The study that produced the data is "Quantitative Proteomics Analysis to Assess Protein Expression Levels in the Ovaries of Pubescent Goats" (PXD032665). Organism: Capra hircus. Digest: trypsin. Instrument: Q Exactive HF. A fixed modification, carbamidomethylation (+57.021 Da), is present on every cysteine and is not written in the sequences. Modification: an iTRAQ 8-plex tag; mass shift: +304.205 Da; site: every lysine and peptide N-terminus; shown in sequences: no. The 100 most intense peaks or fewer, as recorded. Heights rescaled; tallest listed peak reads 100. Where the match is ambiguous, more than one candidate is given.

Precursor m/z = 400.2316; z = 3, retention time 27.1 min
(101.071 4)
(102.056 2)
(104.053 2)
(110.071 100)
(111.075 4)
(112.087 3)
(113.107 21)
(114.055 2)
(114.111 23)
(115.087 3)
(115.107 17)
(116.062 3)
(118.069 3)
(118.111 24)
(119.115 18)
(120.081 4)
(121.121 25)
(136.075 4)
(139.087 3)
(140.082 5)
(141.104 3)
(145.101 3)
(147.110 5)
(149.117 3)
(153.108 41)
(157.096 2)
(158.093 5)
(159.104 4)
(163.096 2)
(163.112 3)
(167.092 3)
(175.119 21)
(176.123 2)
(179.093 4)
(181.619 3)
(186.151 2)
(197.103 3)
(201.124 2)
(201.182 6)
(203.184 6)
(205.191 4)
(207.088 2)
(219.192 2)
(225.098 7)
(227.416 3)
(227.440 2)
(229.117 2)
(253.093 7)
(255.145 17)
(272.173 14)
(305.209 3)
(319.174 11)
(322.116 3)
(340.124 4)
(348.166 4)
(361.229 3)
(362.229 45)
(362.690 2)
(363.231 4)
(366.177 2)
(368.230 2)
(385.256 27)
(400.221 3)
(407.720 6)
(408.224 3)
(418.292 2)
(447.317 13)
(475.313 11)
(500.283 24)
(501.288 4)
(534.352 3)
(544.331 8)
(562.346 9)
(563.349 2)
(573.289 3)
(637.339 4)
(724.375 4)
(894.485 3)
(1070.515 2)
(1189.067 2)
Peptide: GLSHDLPR
Estimated confidence: 99%
Mods: only the fixed ones; Molecular formula: C45[13C]7H87N16[15N]O15; Monoisotopic mass: 1197.6773 Da; Precursor error: -3.6 ppm; Intensity explained: 76%; Backbone bonds with an ion: 7 of 7; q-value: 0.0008; Protein: Hdc homolog, cell cycle regulator (HECA, A0A452FQM5); Position in protein: 192-199; Organism: Capra hircus; Order not shown by the fragments: none
Peak assignments:
mz,ion
175.119,y1
272.173,y2
385.256,y3
500.283,y4
637.339,y5
319.174,y5 2+
724.375,y6
362.690,y6 2+
362.229,b1
475.313,b2
562.346,b3
407.720,b5 2+
158.093,y1-NH3
255.145,y2-NH3
368.230,y3-NH3
544.331,b3-H2O
447.317,a2
534.352,a3
197.103,SH-CO internal
201.124,LS internal
207.088,SH-H2O internal
225.098,SH internal
229.117,DL internal
253.093,HD internal
322.116,SHD-H2O internal
340.124,SHD internal
366.177,HDL internal
110.071,H immonium
112.087,R-NH3 immonium
305.209,tag ion
113.107,tag reporter
114.111,tag reporter
115.107,tag reporter
118.111,tag reporter
119.115,tag reporter
121.121,tag reporter
111.075,H immonium isotope
176.123,y1 isotope
363.231,b1 isotope
408.224,b5 2+ isotope
501.288,y4 isotope
563.349,b3 isotope